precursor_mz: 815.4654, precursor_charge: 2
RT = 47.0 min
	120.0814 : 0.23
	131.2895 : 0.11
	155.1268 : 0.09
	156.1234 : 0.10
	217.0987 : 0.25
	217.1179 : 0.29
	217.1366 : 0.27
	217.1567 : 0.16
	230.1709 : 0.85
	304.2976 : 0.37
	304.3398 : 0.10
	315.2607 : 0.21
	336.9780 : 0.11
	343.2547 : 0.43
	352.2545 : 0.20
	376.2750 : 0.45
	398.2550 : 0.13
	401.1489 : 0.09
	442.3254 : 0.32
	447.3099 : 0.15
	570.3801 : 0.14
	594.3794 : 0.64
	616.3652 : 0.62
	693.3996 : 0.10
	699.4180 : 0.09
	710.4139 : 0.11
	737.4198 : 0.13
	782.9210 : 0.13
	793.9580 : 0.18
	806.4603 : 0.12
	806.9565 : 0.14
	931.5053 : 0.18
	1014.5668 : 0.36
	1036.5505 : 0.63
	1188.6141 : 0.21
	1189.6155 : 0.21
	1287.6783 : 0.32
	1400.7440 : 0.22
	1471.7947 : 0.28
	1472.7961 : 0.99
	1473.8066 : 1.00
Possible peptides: {"[+229.1629]-LVQEVTDFAK[+229.1629] with a sodium ion in place of a proton (+21.982 Da); the site is not settled": "90%"}
Organism: Rattus norvegicus
Matched peaks: 376.2750 [y1]; 447.3099 [y2]; 594.3794 [y3]; 931.5053 [y6]; 1188.6141 [y8]; 1287.6783 [y9]; 343.2547 [b1]; 442.3254 [b2]; 570.3801 [b3]; 699.4180 [b4]; 1036.5505 [b7]; 315.2607 [a1]; 806.4603 [precursor-H2O++]; 806.9565 [precursor-NH3++]; 120.0814 [F immonium]; 230.1709 [intact tag]; 1189.6155 [y8 isotope]

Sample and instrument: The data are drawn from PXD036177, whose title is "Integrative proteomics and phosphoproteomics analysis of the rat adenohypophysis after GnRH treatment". Sample source (organism): Rattus norvegicus. Sample details: material: adenohypophysis; multiplexed conditions: negative control and GnRH (gonadorelin) treated. Proteins were proteolysed with trypsin. Instrument: Q Exactive HF (fragmentation by HCD).